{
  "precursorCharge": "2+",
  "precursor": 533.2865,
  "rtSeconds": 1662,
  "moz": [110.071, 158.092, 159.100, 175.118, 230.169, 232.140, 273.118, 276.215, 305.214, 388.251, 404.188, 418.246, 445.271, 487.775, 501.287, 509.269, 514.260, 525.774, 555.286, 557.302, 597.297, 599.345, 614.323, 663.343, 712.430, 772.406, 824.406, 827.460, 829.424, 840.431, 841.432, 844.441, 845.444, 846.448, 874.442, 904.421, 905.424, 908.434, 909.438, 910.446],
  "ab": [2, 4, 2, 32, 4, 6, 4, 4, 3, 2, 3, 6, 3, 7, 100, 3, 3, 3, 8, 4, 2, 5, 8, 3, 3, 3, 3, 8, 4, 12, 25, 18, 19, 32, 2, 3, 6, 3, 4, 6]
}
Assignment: (tmtpro)-M(ox)GPGIDR
How sure: very strong, 99%
Modified residues: a TMTpro tag on the N-terminus and oxidation on M1
Molecular formula: C38[13C]7H77N11[15N]2O14S
Calculated monoisotopic mass: 1064.5609 Da
Precursor mass error: -2.3 ppm
Explained intensity: 49%
Protein: Heterogeneous nuclear ribonucleoprotein M (HNRNPM, P52272)
Protein's organism: Homo sapiens
Measured neutral mass: 1064.558 Da
Stretches of unproven order: P3-G4, I5-D6
Fragment ions:
y1-NH3	158.092
y1	175.118
y2-NH3	273.118
intact tag	305.214
b2-CH4SO	445.271
parent-CH4SO^2	501.287
b2	509.269
y5	557.302
y6-NH3	597.297
b4-CH4SO	599.345
y6	614.323
b4	663.343
b5-CH4SO	712.430
b6-CH4SO	827.460

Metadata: Taxonomy: Homo sapiens. Digestion: trypsin. Spectra were recorded on Orbitrap Exploris 480 using HCD fragmentation.